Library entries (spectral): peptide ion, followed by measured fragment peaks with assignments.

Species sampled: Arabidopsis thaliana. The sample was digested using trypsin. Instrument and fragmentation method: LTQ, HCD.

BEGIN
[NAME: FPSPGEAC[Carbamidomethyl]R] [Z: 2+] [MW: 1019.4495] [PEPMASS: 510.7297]
     Mass INTENSITY       Ion
=============================
  918.459        31
  861.442        49
  850.474        41
  804.427        24
  776.332        45      y(7)
  749.430        34
  748.422        21
  747.403        26
  689.301        63      y(6)
  592.248        19      y(5)
  577.293        82
  497.232        20
  486.268        23
  475.262        25
  474.268        48
  462.266        49
  349.181        37
  345.154        66    y(6)++
  324.165        21
  258.144        19
  246.180        22
  245.128        28      b(2)
  217.133        27      a(2)
  216.097        24
  187.144        20
  185.091        33
  175.119        36      y(1)
  171.113        18
  169.097        36
  159.076       100
  157.096        23
  147.113        52
  141.102        51
  136.075        36
  131.081        43
  130.086        23
  129.102        60
  120.081        63    imm(F)
  110.071        27
  102.055        33    imm(E)
END
Reliability: 98%

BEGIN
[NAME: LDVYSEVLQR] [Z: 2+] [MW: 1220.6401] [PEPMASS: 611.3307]
     Mass INTENSITY       Ion
=============================
 1108.564        15      y(9)
  993.547        19      y(8)
  942.532        16
  919.458        15
  894.466        61      y(7)
  889.420        36
  802.390        27
  731.405        62      y(6)
  644.374        16      y(5)
  515.328        18      y(4)
  487.231        18
  328.188        19      b(3)
  306.159        20
  289.133        16
  267.133        18
  261.161        18
  253.117        25
  229.118        57      b(2)
  227.175        17
  215.139        28
  201.123        59      a(2)
  199.180        45
  187.144       100
  183.112        18
  175.119        45      y(1)
  173.128        36
  171.112        15
  170.060        17
  166.086        52
  159.091        51
  147.113        16
  143.118        22
  136.076        38    imm(Y)
  130.065        19
  129.102        36
  120.081        96
  110.071        25
  104.053        15
  102.055        14    imm(E)
  101.071        21    imm(Q)
END
Reliability: 99%

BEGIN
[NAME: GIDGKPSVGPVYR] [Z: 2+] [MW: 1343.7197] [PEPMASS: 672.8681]
     Mass INTENSITY       Ion
=============================
 1104.444        11
 1024.481        10
  975.404         7
  925.411        14
  924.410         9
  874.479       100      y(8)
  861.414        10
  860.409         9
  826.338        10
  825.337        10
  761.341         7
  678.304         8
  656.371        13
  655.385        14
  591.325         9      y(5)
  587.813         7   y(11)++
  437.742         6    y(8)++
  428.249         6
  420.227         8  y(3)-NH3
  419.230         7
  391.234         6
  343.160         6      b(4)
  320.160        27
  301.150        19 internal DGK
  286.140         6      b(3)
  283.140        28
  243.133        12
  235.143         6
  221.092        22
  215.139        17
  186.123        32
  185.165         7
  175.119        37      y(1)
  171.149         6
  171.113        14      b(2)
  147.113         8
  143.118        21      a(2)
  136.076        16    imm(Y)
  129.102        66
  110.071         7
END
Reliability: 99%

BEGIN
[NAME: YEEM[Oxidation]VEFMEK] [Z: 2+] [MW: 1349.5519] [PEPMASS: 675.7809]
     Mass INTENSITY       Ion
=============================
 1111.560        67
 1058.452        10      y(8)
  997.577        25
  994.451        11 y(8)-CH4SO
  965.492        12
  900.465        53
  852.366         9
  782.374        12      y(6)
  683.305        14      y(5)
  640.362         9
  556.284        31
  554.263        16      y(4)
  534.272        10
  450.737         9
  407.197        11      y(3)
  354.176        12
  326.181        10
  293.112        29      b(2)
  283.139        16
  272.160         7
  265.117        53      a(2)
  260.196         8
  254.149        19
  242.149        42
  234.144        16
  225.123        18
  216.098        13
  212.102        54
  187.107         9
  184.108        10
  175.119         9
  147.112        24      y(1)
  141.102         8
  136.075       100    imm(Y)
  131.118        34
  130.086        10  y(1)-NH3
  129.102        24  y(1)-H2O
  120.081        21    imm(F)
  110.071        18
  101.071         8
END
Reliability: 99%

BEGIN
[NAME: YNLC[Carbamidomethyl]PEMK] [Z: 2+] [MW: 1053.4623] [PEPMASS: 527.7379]
     Mass INTENSITY       Ion
=============================
  942.428         9
  891.399         6      y(7)
  837.353         8
  816.339         6
  795.359        33
  778.340        12
  777.358        13      y(6)
  715.354         6
  681.318        12
  668.331         8
  664.277        10      y(5)
  653.277         5
  634.400        14
  606.406         5
  594.285         6
  538.246         5
  521.318        11
  517.781         5
  504.248        28      y(4)
  423.223         5
  391.197         8      b(3)
  278.152        11      y(2)
  278.113        20      b(2)
  272.171         9
  261.158        12
  261.086         6  b(2)-NH3
  233.164        46
  233.092        15
  227.102         8
  201.123         5
  200.138         4
  199.180         5
  185.164         6
  175.118         7
  147.112        15      y(1)
  136.075       100    imm(Y)
  130.086         7  y(1)-NH3
  129.102        15  y(1)-H2O
  120.081        52
  110.071         7
END
Reliability: 99%